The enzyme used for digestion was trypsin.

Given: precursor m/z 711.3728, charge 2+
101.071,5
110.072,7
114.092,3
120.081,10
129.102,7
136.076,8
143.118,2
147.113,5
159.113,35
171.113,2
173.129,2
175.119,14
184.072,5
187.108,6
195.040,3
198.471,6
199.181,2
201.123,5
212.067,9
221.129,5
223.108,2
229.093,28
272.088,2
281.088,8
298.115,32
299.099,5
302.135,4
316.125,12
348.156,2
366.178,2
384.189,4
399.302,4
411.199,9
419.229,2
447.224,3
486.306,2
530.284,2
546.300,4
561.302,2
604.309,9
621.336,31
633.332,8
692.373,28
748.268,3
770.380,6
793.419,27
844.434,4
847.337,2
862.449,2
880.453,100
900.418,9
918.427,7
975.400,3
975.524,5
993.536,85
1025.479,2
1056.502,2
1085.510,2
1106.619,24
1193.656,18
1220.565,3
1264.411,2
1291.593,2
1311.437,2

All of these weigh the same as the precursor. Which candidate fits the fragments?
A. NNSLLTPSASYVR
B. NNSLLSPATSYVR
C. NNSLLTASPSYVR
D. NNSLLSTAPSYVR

Chosen: D (NNSLLSTAPSYVR).

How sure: 0.99
Labelled peaks:
175.119 → y1
621.336 → y5
692.373 → y6
793.419 → y7
880.453 → y8
993.536 → y9
1106.619 → y10
1193.656 → y11
229.093 → b2
316.125 → b3
604.309 → y5-NH3
862.449 → y8-H2O
975.524 → y9-H2O
212.067 → b2-NH3
298.115 → b3-H2O
299.099 → b3-NH3
411.199 → b4-H2O
173.129 → SL-CO internal
201.123 → SL internal
348.156 → PSY internal
447.224 → PSYV internal
136.076 → Imm-Y